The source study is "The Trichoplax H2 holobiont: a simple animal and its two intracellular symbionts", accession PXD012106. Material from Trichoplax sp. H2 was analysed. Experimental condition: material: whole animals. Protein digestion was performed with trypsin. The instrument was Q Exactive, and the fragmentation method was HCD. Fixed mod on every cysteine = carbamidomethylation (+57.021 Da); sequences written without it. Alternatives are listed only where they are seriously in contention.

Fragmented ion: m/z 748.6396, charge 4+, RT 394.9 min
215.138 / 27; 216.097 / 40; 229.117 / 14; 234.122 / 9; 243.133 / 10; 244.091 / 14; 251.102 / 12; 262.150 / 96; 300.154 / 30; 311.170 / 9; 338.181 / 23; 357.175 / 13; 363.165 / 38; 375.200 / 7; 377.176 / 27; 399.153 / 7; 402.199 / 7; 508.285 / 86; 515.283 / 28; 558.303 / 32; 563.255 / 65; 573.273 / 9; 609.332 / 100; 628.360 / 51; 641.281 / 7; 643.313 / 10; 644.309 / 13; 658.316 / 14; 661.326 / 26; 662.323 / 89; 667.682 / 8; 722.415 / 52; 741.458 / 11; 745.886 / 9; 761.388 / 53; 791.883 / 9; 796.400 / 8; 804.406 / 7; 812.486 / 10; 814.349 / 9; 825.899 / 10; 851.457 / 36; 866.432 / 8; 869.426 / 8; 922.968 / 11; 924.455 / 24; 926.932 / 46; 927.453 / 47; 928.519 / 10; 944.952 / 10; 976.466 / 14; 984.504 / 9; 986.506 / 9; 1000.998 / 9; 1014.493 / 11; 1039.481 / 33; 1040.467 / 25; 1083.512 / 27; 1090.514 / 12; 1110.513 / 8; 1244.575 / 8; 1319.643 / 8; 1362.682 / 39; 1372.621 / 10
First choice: SKDALLLADLVDSCKPGDEIEITGIYR 99%
Mods: only the fixed ones; Calculated monoisotopic mass: 2990.5271 Da; Error: +0.7 ppm; Bonds covered: 17 of 26; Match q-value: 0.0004; From protein: DNA replication licensing factor MCM2 (TRIADDRAFT_63837, B3RUX5); Neutral mass: 2990.529 Da; Residues the ladder does not order: S1-A4, D9-L10, P16-E19, G24-I25, Y26-R27
Ion assignments: 338.18 (y2); 508.29 (y4); 609.33 (y5); 722.42 (y6); 851.46 (y7); 1362.68 (y12); 745.89 (y13^2); 825.90 (y14^2); 869.43 (y15^2); 926.93 (y16^2); 976.47 (y17^2); 1090.51 (y19^2); 402.20 (b4); 515.28 (b5); 628.36 (b6); 741.46 (b7); 812.49 (b8); 1014.49 (b19^2); 300.15 (internal DAL)